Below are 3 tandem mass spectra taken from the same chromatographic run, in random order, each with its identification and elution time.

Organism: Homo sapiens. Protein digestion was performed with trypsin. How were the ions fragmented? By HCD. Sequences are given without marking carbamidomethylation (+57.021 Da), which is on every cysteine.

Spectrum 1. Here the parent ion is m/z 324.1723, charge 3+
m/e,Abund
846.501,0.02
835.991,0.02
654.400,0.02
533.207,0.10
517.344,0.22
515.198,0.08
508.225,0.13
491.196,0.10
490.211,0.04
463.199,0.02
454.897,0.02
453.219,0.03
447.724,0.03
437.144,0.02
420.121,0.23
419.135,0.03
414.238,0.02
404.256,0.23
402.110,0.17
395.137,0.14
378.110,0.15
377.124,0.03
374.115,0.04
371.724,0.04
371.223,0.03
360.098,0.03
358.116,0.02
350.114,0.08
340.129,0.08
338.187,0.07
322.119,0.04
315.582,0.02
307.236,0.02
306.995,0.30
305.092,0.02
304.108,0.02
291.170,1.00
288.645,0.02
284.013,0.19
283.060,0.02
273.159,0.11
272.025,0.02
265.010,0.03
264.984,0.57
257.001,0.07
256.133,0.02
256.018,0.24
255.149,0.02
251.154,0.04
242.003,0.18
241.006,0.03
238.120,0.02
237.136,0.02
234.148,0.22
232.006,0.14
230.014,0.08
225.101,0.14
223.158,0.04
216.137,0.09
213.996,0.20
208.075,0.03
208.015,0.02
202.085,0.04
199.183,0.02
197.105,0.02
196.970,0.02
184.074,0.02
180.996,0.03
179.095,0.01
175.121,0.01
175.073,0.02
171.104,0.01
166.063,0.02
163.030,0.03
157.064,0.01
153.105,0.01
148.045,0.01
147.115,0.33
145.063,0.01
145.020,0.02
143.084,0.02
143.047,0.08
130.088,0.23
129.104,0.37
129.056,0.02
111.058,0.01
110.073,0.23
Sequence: NDSHIIGSK
Certainty: 99%
Identified fragments:
  147.115 y1+
  234.148 y2+
  291.170 y3+
  404.256 y4+
  517.344 y5+
  654.400 y6+
  371.223 y7++
  129.104 y1-H2O+
  130.088 y1-NH3+
  216.137 y2-H2O+
  273.159 y3-H2O+
  437.144 b4-NH3+
  202.085 a2+
  322.119 int(DSH-H2O)
  338.187 int(SHI)
  340.129 int(DSH)
  453.219 int(DSHI)
  110.073 imm. H
Eluted at 24.8 min

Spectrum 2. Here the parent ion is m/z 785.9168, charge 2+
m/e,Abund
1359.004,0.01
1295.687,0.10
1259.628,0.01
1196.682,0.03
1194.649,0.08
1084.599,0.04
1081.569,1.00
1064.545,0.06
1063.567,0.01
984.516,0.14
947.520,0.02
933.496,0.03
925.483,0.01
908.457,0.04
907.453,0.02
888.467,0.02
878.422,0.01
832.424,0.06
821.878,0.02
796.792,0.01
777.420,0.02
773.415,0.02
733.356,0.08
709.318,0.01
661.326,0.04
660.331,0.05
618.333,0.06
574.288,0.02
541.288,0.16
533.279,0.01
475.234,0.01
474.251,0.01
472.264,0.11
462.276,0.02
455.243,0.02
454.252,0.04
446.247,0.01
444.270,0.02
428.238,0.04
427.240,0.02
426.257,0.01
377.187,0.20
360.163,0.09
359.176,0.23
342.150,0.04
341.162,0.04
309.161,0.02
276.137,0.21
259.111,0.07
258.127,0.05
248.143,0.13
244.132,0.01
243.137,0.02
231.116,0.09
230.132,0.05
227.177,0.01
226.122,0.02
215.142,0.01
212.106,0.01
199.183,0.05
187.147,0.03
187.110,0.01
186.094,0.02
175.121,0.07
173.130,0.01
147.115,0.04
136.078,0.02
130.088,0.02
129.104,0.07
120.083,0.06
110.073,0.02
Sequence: QFTLPPNLGQYHR
Certainty: 99%
Identified fragments:
  175.121 y1+
  660.331 y5+
  773.415 y6+
  984.516 y8+
  1081.569 y9+
  541.288 y9++
  1194.649 y10+
  1295.687 y11+
  276.137 b2+
  377.187 b3+
  1064.545 y9-NH3+
  258.127 b2-H2O+
  259.111 b2-NH3+
  359.176 b3-H2O+
  360.163 b3-NH3+
  472.264 b4-H2O+
  248.143 a2+
  187.147 int(TL-CO)
  212.106 int(PN)
  215.142 int(TL)
  309.161 int(PPN)
  110.073 imm. H
  120.083 imm. F
  136.078 imm. Y
Eluted at 42.2 min

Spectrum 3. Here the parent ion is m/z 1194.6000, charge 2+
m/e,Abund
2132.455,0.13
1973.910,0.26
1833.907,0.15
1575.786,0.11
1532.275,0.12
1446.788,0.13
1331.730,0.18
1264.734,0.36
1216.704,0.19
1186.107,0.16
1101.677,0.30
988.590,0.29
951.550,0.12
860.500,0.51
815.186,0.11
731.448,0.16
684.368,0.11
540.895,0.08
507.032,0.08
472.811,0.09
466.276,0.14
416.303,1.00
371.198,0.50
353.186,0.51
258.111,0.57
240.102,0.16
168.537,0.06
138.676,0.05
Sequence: EQLLAEEEDDDLKEVTDLRK
Certainty: 99%
Identified fragments:
  416.303 y3+
  731.448 y6+
  860.500 y7+
  988.590 y8+
  1101.677 y9+
  1216.704 y10+
  1331.730 y11+
  1575.786 y13+
  1833.907 y15+
  258.111 b2+
  371.198 b3+
  684.368 b6+
  240.102 b2-H2O+
  353.186 b3-H2O+
  466.276 b4-H2O+
  1186.107 precursor-NH3++
Eluted at 44.6 min